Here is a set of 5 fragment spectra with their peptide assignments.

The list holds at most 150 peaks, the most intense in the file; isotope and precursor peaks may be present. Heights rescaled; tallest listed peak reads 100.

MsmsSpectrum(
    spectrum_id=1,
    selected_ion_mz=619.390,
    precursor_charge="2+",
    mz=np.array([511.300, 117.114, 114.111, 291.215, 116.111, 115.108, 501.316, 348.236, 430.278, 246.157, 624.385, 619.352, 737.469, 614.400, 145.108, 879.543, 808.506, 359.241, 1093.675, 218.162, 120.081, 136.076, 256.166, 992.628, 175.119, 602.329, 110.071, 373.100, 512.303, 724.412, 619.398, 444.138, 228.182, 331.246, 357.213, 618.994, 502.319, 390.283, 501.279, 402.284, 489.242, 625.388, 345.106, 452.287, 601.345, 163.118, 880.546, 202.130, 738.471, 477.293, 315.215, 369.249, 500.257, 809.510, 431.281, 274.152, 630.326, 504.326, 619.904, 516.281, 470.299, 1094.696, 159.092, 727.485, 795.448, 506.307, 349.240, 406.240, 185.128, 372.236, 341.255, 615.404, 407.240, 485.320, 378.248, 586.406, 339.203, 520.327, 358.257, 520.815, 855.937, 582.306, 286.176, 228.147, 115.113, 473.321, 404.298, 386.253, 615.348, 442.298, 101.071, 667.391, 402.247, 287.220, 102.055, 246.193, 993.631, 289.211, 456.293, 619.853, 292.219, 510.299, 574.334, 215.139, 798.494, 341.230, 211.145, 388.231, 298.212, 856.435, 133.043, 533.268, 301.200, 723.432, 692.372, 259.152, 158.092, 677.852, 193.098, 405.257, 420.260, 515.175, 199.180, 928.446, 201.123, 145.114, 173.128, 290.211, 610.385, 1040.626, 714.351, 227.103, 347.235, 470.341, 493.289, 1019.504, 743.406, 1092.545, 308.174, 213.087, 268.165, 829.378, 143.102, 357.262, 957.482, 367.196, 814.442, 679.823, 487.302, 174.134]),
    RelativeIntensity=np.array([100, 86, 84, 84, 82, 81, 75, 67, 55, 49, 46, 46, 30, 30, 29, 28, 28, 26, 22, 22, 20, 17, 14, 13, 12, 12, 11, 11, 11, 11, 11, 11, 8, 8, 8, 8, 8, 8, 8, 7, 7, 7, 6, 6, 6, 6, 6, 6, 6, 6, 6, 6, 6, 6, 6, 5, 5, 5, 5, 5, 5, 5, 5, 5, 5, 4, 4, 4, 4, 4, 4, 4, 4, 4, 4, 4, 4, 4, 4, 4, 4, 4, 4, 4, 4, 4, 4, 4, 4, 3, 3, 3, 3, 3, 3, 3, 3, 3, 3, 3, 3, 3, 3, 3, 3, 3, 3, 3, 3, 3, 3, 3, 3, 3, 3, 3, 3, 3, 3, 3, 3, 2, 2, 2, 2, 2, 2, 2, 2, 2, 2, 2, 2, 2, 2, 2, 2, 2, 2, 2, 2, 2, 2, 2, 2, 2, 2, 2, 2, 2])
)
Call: [iTRAQ4plex]-TIAALIYGK[iTRAQ4plex]
Assignment confidence: very high, 99%
Not ruled out: nothing close
Calculated monoisotopic mass: 1236.7685 Da; Protein match: DnaJ homolog subfamily C member 10 (Dnajc10, Q9DC23)
Peak labels:
- 114.111: reporter ion
- 115.108: reporter ion
- 115.113: reporter ion
- 116.111: reporter ion
- 117.114: reporter ion
- 136.076: imm(Y)
- 145.108: tag ion
- 185.128: int(IA)
- 218.162: a1
- 246.157: b1
- 256.166: int(IAA)
- 291.215: y1
- 292.219: y1+i
- 298.212: int(ALI)
- 331.246: a2
- 341.230: b2-H2O
- 348.236: y2
- 349.240: y2+i
- 359.241: b2
- 369.249: int(IAAL)
- 402.284: a3
- 430.278: b3
- 431.281: b3+i
- 473.321: a4
- 493.289: y3-H2O
- 501.316: b4
- 502.319: b4+i
- 511.300: y3
- 512.303: y3+i
- 586.406: a5
- 610.385: prec-H2O^2
- 614.400: b5
- 615.404: b5+i
- 624.385: y4
- 625.388: y4+i
- 727.485: b6
- 737.469: y5
- 738.471: y5+i
- 808.506: y6
- 809.510: y6+i
- 879.543: y7
- 880.546: y7+i
- 992.628: y8
- 993.631: y8+i

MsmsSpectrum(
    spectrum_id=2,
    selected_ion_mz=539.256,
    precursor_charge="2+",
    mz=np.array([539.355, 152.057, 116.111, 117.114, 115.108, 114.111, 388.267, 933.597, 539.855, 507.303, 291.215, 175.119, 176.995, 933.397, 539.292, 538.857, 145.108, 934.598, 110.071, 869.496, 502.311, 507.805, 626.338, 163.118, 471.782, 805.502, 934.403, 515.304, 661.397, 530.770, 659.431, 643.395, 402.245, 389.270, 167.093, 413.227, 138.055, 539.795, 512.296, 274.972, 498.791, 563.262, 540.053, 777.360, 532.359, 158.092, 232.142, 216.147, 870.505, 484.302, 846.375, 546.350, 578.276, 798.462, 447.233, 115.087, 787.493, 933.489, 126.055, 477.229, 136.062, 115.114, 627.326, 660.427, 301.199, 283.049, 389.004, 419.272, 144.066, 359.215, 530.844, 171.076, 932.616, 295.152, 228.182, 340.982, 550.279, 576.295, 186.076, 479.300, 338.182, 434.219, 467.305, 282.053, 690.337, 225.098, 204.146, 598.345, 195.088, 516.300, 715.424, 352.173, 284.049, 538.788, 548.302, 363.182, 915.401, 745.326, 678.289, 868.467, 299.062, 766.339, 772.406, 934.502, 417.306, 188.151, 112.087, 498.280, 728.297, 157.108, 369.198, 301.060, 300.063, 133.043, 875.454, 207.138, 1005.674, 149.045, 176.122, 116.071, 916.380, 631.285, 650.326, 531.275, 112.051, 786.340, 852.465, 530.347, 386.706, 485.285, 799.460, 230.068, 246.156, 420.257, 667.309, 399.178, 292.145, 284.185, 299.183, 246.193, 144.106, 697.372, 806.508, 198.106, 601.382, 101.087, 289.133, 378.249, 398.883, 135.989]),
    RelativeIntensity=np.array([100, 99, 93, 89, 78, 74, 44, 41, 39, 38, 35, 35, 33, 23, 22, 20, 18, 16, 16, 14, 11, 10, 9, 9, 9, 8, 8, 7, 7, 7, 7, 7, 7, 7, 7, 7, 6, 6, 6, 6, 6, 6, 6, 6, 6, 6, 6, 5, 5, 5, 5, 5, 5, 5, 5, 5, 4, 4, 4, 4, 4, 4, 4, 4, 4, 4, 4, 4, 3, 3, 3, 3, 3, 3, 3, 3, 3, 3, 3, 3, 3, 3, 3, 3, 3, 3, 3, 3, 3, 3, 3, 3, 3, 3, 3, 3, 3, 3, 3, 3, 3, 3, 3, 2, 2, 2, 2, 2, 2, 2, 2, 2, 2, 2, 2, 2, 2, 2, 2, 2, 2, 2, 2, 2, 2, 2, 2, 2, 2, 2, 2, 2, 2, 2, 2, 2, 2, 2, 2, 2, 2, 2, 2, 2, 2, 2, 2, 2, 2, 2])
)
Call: [iTRAQ4plex]-STNMMGHR
Assignment confidence: high, 90%
Not ruled out: nothing close
Calculated monoisotopic mass: 1076.4977 Da; Protein match: Translocation protein SEC62 (Sec62, Q8BU14)
Peak labels:
- 110.071: imm(H)
- 112.087: imm(R-NH3)
- 114.111: reporter ion
- 115.108: reporter ion
- 115.114: reporter ion
- 116.111: reporter ion
- 117.114: reporter ion
- 157.108: y1-H2O
- 158.092: y1-NH3
- 175.119: y1
- 176.122: y1+i
- 204.146: a1
- 232.142: b1
- 295.152: y2-NH3
- 352.173: y3-NH3
- 369.198: y3
- 447.233: b3
- 550.279: a4
- 578.276: b4
- 631.285: y5
- 728.297: y6-NH3
- 745.326: y6
- 766.339: b6
- 846.375: y7

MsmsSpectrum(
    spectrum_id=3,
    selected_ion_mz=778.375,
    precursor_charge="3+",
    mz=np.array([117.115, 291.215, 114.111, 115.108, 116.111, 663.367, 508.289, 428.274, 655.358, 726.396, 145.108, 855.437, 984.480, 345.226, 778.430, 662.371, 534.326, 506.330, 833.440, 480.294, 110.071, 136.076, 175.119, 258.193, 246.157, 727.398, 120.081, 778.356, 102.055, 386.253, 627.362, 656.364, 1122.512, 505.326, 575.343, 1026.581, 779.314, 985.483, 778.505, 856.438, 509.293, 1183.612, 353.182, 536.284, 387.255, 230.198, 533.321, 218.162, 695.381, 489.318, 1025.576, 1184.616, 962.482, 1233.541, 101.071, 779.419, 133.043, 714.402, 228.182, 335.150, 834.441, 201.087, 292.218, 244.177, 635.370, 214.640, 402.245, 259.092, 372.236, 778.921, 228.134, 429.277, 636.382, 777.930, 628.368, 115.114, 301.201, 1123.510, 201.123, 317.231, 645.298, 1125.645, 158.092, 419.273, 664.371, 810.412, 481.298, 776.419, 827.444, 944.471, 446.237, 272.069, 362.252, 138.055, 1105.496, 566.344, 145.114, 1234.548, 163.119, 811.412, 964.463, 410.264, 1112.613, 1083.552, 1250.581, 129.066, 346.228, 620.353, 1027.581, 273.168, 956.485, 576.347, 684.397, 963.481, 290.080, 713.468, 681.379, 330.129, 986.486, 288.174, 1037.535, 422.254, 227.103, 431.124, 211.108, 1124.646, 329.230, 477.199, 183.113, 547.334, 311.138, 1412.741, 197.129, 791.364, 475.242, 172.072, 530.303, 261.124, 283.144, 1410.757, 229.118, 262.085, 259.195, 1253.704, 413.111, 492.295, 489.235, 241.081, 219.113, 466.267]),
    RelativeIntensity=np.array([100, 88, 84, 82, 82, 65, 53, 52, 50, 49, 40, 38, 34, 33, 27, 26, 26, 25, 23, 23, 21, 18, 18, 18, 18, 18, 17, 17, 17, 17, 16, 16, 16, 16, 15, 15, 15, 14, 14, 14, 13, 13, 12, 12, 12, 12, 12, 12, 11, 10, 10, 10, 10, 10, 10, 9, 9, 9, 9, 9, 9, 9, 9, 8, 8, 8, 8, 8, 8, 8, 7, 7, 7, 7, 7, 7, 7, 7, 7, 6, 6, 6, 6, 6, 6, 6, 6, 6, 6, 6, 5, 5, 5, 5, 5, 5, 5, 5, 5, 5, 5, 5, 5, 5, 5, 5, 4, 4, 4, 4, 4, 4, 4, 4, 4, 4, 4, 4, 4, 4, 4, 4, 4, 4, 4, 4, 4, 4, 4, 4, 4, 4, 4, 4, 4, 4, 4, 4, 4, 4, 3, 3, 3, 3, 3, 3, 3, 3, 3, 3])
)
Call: [iTRAQ4plex]-TVYFAEEVQC[Carbamidomethyl]EGNSFHK[iTRAQ4plex]
Assignment confidence: very high, 99%
Not ruled out: nothing close
Calculated monoisotopic mass: 2332.1038 Da; Protein match: Cysteine and glycine-rich protein 1 (Csrp1, P97315)
Peak labels:
- 101.071: imm(Q)
- 102.055: imm(E)
- 110.071: imm(H)
- 114.111: reporter ion
- 115.108: reporter ion
- 115.114: reporter ion
- 116.111: reporter ion
- 117.115: reporter ion
- 120.081: imm(F)
- 133.043: imm(C(cam))
- 136.076: imm(Y)
- 145.108: tag ion
- 172.072: int(GN)
- 201.087: int(AE)
- 201.123: int(EV-CO)
- 211.108: int(EV-H2O)
- 214.640: y2^2
- 218.162: a1
- 219.113: int(FA)
- 228.134: int(VQ)
- 229.118: int(EV)
- 241.081: int(EE-H2O)
- 246.157: b1
- 259.092: int(EE)
- 262.085: int(C[Carbamidomethyl]E-CO)
- 272.069: int(C[Carbamidomethyl]E-H2O)
- 283.144: int(YF-CO)
- 288.174: y3^2
- 290.080: int(C[Carbamidomethyl]E)
- 291.215: y1
- 292.218: y1+i
- 311.138: int(YF)
- 317.231: a2
- 330.129: int(AEE)
- 345.226: b2
- 346.228: b2+i
- 410.264: y2-H2O
- 428.274: y2
- 429.277: y2+i
- 477.199: int(FAEE)
- 480.294: a3
- 481.298: a3+i
- 508.289: b3
- 509.293: b3+i
- 575.343: y3
- 576.347: y3+i
- 627.362: a4
- 628.368: a4+i
- 655.358: b4
- 656.364: b4+i
- 662.371: y4
- 726.396: b5
- 727.398: b5+i
- 776.419: y5
- 827.444: a6
- 833.440: y6
- 834.441: y6+i
- 855.437: b6
- 856.438: b6+i
- 944.471: y7-H2O
- 956.485: a7
- 962.482: y7
- 963.481: y7+i
- 984.480: b7
- 985.483: b7+i
- 986.486: b7+2i
- 1083.552: b8
- 1105.496: y8-NH3
- 1122.512: y8
- 1123.510: y8+i
- 1233.541: y9-NH3
- 1234.548: y9-NH3+i
- 1250.581: y9

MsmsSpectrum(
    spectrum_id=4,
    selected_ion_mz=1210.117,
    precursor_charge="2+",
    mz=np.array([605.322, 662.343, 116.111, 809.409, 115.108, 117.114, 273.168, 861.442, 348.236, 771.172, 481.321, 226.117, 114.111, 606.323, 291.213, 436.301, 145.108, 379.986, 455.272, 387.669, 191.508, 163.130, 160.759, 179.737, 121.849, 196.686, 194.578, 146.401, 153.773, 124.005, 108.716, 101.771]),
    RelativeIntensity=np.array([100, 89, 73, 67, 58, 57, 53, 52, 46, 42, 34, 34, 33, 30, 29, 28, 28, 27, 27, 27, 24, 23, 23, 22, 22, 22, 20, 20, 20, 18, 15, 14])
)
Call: [iTRAQ4plex]-QLSTTEGVPQVYYFGPC[Carbamidomethyl]GK[iTRAQ4plex]
Assignment confidence: high, 90%
Not ruled out: nothing close
Calculated monoisotopic mass: 2418.2133 Da; Protein match: Casein kinase I isoform gamma-2 (Csnk1g2, Q8BVP5)
Peak labels:
- 114.111: reporter ion
- 115.108: reporter ion
- 116.111: reporter ion
- 117.114: reporter ion
- 145.108: tag ion
- 226.117: int(PQ)
- 273.168: b1
- 291.213: y1
- 348.236: y2
- 455.272: b3-H2O
- 605.322: y4
- 606.323: y4+i
- 662.343: y5
- 809.409: y6
- 861.442: b7

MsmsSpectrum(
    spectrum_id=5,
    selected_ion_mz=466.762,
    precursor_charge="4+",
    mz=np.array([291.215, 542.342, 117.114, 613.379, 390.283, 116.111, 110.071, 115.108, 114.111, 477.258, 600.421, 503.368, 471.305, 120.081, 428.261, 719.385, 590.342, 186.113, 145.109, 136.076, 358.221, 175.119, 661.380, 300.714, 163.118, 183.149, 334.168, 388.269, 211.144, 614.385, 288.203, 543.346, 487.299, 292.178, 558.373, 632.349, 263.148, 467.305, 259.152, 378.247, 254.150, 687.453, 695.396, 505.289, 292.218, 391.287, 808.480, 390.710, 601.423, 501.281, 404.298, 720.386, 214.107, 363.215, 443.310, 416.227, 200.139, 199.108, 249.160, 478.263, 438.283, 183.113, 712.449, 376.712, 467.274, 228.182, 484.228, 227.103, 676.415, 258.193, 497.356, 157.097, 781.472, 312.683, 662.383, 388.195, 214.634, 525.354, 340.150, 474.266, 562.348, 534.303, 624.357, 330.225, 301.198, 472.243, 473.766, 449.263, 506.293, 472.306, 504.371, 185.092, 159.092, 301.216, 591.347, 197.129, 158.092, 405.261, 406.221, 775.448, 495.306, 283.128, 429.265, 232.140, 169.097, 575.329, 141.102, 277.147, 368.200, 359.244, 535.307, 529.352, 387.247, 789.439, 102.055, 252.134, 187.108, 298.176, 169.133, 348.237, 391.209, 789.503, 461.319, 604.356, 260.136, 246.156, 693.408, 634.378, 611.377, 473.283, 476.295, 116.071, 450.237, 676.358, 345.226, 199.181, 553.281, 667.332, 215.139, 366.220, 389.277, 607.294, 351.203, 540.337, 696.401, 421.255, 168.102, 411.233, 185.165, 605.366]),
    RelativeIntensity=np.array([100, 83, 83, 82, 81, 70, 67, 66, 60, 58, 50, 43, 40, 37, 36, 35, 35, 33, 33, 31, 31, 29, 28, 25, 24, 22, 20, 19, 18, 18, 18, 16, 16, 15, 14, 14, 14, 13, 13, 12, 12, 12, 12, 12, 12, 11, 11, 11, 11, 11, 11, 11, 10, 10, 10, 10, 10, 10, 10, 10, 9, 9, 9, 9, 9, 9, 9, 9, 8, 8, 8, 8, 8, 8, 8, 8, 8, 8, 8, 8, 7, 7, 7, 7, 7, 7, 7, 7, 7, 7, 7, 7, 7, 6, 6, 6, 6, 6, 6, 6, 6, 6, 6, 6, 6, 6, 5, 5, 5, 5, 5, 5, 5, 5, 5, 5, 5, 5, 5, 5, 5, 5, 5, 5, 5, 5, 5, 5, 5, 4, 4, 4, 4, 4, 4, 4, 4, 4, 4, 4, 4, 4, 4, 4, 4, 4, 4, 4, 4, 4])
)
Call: [iTRAQ4plex]-DVGHNIYILAHQLAR
Assignment confidence: very high, 99%
Not ruled out: nothing close
Calculated monoisotopic mass: 1863.0237 Da; Protein match: Inositol 1,4,5-trisphosphate-gated calcium channel ITPR2 (Itpr2, Q9Z329)
Peak labels:
- 110.071: imm(H)
- 114.111: reporter ion
- 115.108: reporter ion
- 116.111: reporter ion
- 117.114: reporter ion
- 136.076: imm(Y)
- 145.109: tag ion
- 158.092: y1-NH3
- 175.119: y1
- 232.140: a1
- 246.156: y2
- 260.136: b1
- 277.147: b4^2
- 312.683: y5^2
- 334.168: b5^2
- 359.244: y3
- 390.710: b6^2
- 391.209: b6^2+i
- 416.227: b3
- 472.243: b7^2
- 487.299: y4
- 534.303: y9-NH3^2
- 553.281: b4
- 624.357: y5
- 667.332: b5
- 695.396: y6
- 696.401: y6+i
- 808.480: y7

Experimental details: The sample analysed here came from Mus musculus. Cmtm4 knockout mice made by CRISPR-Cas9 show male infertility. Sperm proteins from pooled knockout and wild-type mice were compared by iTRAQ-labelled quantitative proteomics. Sample details: material: sperm; itraq mix: Cmtm4 knockout and wild type. The peptides result from digestion with trypsin. Tandem mass spectra were obtained on Q Exactive.